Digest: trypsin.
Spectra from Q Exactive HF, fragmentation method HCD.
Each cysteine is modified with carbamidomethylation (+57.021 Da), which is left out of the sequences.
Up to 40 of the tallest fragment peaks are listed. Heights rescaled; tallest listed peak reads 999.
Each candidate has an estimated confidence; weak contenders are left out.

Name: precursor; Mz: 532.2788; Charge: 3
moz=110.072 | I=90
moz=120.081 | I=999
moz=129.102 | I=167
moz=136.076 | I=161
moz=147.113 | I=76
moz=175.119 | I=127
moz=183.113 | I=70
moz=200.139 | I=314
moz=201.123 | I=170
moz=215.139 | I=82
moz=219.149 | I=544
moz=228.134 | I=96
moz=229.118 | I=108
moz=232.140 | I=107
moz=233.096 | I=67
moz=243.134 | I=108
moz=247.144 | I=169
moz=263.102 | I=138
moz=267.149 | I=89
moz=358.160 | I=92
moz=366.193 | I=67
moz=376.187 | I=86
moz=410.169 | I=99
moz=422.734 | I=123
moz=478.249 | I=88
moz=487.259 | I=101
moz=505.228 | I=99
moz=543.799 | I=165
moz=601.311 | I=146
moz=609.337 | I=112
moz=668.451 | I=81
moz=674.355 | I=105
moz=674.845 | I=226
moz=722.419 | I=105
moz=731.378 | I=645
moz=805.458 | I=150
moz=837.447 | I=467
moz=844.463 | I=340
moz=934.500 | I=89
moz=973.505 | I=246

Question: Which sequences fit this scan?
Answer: VFFDIEIGGQKEGR
Certainty: almost certain

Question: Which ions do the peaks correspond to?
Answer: 175.119 y1 +R; 232.140 y2 +G; 674.355 y6; 731.378 y7 +G; 366.193 y7^2+; 844.463 y8 +I; 422.734 y8^2+; 973.505 y9 +E; 487.259 y9^2+; 543.799 y10^2+ +I; 601.311 y11^2+ +D; 674.845 y12^2+ +F; 247.144 b2 +VF; 478.249 y9-H2O^2+; 219.149 a2; 201.123 internal-DI-CO; 215.139 internal-IE-CO; 228.134 internal-IGG; 229.118 internal-DI; 243.134 internal-IE; 263.102 internal-FD; 358.160 internal-DIE; 376.187 internal-FDI; 410.169 internal-FFD; 505.228 internal-FDIE; 120.081 immonium F

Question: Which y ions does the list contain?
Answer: y1, y2, y6, y7, y8, y9, y10, y11 and y12.

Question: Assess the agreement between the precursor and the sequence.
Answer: Calculation gives m/z 532.2790, hence an error of -0.3 ppm.

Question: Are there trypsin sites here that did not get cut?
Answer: Yes: after K11 (1 in all).

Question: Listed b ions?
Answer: b2.